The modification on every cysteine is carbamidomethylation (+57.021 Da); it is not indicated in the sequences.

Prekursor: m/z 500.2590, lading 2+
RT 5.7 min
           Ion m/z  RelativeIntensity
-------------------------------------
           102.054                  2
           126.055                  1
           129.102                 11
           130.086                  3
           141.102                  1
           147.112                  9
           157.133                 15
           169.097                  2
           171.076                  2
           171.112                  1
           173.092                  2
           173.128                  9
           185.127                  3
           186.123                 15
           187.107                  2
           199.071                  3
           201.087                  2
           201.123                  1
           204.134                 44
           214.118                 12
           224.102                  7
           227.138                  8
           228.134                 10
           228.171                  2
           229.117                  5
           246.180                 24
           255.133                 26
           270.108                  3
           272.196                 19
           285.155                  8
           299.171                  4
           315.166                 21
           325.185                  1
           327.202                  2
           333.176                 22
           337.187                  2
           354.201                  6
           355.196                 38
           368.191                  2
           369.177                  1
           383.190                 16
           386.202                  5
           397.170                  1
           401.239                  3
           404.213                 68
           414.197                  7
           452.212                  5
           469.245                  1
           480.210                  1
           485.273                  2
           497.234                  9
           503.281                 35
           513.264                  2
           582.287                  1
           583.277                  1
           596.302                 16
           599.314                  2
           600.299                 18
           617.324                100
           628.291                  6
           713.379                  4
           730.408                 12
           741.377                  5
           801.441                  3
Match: (-17.03)-QSALEAEIR
P(correct): 60%
Also possible: (-17.03)-QSALEAELR (prob. 25%)
The sequence fits with Ile and with Leu.
Neutral mass: 998.503 Da
Fragment assignments (top candidate): E immonium at 102.054; a2+ at 171.076; b2+ at 199.071; b3+ at 270.108; a4+ at 355.196; b4+ at 383.190; b6+ at 583.277; y5-H2O+ at 599.314; y5-NH3+ at 600.299; y5+ at 617.324; y6-NH3+ at 713.379; y6+ at 730.408; y7+ at 801.441

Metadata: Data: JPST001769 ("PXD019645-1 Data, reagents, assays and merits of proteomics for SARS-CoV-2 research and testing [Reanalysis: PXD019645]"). Peptides were generated by digestion with trypsin. Instrument = Orbitrap Fusion Lumos.